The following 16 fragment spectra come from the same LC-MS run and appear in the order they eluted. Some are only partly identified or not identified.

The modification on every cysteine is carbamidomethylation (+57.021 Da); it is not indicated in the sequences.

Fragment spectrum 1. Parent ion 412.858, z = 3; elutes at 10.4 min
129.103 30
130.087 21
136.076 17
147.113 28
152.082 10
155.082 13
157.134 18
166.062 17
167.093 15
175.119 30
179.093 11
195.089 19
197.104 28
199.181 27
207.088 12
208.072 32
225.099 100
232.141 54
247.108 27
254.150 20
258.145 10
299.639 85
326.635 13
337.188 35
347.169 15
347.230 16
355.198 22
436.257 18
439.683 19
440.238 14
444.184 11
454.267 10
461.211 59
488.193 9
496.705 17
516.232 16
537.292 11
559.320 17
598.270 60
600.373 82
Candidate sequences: unidentified
Observed mass: 1235.552 Da

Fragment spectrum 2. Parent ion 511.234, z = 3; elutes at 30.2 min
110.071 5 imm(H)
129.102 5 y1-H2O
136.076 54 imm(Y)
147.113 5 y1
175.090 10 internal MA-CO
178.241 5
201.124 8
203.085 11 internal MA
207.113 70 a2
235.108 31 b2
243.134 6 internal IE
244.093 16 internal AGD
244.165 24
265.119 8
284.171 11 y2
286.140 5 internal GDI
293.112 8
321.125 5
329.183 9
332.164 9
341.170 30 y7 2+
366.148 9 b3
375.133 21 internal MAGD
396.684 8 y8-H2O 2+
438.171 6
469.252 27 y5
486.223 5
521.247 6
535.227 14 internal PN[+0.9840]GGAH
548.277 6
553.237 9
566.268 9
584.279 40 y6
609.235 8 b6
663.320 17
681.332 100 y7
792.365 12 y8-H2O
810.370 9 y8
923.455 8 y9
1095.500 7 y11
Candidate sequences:
#1 AYMAGDIEPN[+0.9840]GGAHK 0.98
PTMs: deamidation on N10
Observed mass: 1530.680 Da

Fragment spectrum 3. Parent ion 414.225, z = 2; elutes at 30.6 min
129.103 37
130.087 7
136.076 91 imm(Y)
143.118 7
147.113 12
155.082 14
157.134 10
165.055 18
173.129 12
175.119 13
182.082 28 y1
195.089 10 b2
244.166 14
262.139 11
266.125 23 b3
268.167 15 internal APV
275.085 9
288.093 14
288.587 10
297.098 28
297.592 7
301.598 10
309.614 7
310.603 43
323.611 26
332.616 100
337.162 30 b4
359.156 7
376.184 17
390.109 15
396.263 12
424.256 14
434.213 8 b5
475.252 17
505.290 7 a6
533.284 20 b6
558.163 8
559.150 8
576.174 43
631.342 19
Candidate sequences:
#1 GHAAPVLY 0.99
PTMs: none
Observed mass: 826.435 Da
Peptide ends: one end was not made by the enzyme

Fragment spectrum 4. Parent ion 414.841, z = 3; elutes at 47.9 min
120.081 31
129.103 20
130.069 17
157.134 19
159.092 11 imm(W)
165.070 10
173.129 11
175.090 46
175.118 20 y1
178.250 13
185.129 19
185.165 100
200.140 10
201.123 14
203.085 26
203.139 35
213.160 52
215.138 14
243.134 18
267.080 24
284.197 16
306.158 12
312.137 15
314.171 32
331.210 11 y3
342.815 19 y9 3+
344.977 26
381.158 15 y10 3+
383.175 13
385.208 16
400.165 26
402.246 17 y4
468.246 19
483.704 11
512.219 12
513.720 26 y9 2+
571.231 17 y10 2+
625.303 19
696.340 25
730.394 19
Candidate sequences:
#1 TDAEEAWAVGR with a calcium ion in place of two protons (+37.947 Da); the site is not settled 0.40
Observed mass: 1241.501 Da

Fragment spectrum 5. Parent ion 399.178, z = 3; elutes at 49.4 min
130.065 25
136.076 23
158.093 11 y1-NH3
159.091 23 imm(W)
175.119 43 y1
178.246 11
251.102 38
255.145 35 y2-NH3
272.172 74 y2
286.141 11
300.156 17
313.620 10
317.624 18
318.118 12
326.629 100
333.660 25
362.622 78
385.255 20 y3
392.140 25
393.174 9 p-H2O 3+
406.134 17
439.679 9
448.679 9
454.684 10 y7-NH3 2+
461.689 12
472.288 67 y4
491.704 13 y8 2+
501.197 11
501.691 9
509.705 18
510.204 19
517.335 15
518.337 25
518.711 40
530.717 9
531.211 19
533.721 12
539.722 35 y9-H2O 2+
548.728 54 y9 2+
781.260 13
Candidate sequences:
#1 VNGNWDSLPR + a calcium ion in place of two protons (+37.947 Da) (site open) 0.90
Observed mass: 1194.512 Da

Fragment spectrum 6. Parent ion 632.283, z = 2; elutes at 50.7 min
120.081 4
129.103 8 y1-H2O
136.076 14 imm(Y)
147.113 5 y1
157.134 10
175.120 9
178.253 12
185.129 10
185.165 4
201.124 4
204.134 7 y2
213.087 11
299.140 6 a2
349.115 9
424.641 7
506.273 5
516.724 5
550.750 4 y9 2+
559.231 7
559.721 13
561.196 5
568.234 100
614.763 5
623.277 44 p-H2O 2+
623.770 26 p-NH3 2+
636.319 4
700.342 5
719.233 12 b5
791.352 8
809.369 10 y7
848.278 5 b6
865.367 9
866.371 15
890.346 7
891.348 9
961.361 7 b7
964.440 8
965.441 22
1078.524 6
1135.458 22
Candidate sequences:
#1 YYQPEELVGK with a calcium ion in place of two protons (+37.947 Da); the site is not settled 0.75
Observed mass: 1262.551 Da

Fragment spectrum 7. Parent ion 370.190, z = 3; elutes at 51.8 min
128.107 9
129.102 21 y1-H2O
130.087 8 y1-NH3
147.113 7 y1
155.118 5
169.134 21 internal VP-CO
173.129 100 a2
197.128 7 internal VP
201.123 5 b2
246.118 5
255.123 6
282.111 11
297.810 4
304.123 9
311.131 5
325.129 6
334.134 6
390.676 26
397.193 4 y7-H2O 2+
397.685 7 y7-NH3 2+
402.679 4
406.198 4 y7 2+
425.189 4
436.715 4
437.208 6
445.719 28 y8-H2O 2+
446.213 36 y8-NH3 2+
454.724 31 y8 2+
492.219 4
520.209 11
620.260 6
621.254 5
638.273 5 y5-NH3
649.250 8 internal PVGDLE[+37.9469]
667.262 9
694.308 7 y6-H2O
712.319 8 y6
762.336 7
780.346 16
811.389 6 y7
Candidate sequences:
#1 TVPVGDLELK, carrying a calcium ion in place of two protons (+37.947 Da) at an undetermined site 0.40
Observed mass: 1107.548 Da

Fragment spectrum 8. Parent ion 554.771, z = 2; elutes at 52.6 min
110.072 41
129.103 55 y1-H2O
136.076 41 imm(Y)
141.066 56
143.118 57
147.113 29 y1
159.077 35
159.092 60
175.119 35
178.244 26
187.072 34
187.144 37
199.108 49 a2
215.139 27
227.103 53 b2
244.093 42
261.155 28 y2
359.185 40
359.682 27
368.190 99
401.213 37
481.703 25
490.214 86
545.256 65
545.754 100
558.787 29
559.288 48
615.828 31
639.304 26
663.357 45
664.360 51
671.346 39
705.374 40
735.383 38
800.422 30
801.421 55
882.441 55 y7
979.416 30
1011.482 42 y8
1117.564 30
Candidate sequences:
#1 PEYVDMLNK 0.75
Observed mass: 1107.527 Da

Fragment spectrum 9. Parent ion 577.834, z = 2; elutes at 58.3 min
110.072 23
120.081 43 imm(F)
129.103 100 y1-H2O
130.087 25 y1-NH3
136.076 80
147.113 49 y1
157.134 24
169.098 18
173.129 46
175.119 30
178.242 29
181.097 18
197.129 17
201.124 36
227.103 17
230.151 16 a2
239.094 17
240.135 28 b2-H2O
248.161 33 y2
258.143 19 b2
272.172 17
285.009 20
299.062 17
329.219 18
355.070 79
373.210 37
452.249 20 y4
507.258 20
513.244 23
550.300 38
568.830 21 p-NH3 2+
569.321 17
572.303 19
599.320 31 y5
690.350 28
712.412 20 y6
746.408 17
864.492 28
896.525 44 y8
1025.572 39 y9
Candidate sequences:
#1 KEALIFGFTK via the M+1 peak 0.99
PTMs: none
Observed mass: 1153.653 Da (M+1 peak)

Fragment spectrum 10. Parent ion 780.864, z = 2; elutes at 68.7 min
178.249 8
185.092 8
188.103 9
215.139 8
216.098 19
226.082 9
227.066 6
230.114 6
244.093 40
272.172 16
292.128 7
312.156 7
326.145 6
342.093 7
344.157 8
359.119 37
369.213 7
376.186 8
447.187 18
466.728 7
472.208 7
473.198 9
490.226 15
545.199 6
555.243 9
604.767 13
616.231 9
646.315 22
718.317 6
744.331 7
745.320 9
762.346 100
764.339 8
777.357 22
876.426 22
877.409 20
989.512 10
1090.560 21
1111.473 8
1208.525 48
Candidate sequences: unknown
Observed mass: 1559.713 Da

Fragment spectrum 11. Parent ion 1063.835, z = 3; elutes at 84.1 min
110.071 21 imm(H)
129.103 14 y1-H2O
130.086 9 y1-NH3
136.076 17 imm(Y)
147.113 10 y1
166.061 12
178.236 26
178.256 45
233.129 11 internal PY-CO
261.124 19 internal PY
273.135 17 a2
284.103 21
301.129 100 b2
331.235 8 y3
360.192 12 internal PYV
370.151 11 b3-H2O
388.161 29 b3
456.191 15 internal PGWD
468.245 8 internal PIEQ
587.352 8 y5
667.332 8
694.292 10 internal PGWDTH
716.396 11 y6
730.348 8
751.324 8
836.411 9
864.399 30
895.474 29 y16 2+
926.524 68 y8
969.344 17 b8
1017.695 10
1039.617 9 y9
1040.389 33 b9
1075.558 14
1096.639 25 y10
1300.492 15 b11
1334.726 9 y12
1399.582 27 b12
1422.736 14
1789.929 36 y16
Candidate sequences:
#1 YHSMN[+0.9840]GYDAPYVPGWDTHGLPIEQQAIK via the M+1 peak 0.90
PTMs: deamidation on N5
Observed mass: 3188.483 Da (M+1 peak)

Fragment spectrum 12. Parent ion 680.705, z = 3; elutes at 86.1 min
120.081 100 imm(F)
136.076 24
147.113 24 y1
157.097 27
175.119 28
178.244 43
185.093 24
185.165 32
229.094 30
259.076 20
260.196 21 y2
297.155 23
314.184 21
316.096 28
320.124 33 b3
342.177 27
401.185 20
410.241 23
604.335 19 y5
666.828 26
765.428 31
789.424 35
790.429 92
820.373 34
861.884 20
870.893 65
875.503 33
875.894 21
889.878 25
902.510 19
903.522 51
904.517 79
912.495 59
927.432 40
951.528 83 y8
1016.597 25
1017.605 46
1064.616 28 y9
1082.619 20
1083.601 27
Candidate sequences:
#1 GDFLGGTVQVIPHITNEIK via the M+2 peak 0.85
PTMs: none
Observed mass: 2039.093 Da (M+2 peak)

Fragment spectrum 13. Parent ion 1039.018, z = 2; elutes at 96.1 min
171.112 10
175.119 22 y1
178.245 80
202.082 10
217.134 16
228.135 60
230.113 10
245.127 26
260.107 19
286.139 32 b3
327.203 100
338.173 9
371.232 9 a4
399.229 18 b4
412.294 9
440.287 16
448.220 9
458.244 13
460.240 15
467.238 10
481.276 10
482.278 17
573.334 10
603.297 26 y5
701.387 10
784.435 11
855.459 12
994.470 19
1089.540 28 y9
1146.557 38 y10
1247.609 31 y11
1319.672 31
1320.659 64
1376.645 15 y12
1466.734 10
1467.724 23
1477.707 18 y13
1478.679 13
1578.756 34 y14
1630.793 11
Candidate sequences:
#1 GDILVTTETGPEFLPAMER via the M+1 peak 0.99
PTMs: none
Observed mass: 2076.021 Da (M+1 peak)

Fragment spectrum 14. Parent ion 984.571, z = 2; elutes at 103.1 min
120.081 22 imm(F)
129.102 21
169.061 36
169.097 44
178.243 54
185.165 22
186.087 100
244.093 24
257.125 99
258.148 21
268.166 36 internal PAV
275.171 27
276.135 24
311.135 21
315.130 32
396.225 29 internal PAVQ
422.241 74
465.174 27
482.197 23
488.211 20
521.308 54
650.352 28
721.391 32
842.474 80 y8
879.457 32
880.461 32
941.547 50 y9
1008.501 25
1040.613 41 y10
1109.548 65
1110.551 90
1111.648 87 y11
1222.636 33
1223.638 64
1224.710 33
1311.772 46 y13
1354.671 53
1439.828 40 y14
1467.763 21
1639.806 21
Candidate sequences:
#1 LFPAVQSIAVVPVGLTAER via the M+1 peak 0.90
PTMs: none
Observed mass: 1967.127 Da (M+1 peak)

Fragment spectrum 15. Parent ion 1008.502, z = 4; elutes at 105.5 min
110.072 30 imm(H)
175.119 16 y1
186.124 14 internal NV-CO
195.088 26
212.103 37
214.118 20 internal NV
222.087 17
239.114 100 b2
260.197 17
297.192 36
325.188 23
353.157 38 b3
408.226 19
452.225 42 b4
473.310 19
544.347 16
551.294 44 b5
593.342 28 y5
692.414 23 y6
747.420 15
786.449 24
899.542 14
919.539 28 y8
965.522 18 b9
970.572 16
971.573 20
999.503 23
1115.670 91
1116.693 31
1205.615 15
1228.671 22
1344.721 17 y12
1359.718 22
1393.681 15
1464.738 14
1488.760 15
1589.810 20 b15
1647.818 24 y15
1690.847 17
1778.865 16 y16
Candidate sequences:
#1 THNVVPFGIHASISELVN[+0.9840]QAHMGMDNDPVNLVFSAIR 0.55
#2 THNVVPFGIHASISELVNQAHMGMDNDPVNLVFSAIR via the M+1 peak 0.15
#3 THNVVPFGIHASISELVNQ[+0.9840]AHMGMDNDPVNLVFSAIR 0.15
A deamidated peptide is hard to tell from a heavier isotope of the unmodified one.
Observed mass: 4029.979 Da

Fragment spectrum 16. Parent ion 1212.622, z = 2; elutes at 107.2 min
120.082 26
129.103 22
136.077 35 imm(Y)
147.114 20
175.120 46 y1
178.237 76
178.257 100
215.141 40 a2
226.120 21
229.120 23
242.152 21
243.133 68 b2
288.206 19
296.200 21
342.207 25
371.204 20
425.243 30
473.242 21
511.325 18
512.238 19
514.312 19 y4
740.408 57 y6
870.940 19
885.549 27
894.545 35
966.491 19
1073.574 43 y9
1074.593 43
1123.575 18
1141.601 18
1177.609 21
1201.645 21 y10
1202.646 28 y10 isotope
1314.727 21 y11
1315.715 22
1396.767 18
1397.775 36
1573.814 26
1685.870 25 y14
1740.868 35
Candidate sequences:
#1 ELMYSILEELQGYLPENKPR via the M+2 peak 0.90
PTMs: none
Observed mass: 2423.229 Da (M+2 peak)

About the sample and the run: Origin (species): Moorella thermoacetica ATCC 39073. The sample: strain: ATCC 39073. Digestion enzyme: trypsin. Fragmentation by HCD; spectra measured on Orbitrap Fusion Lumos.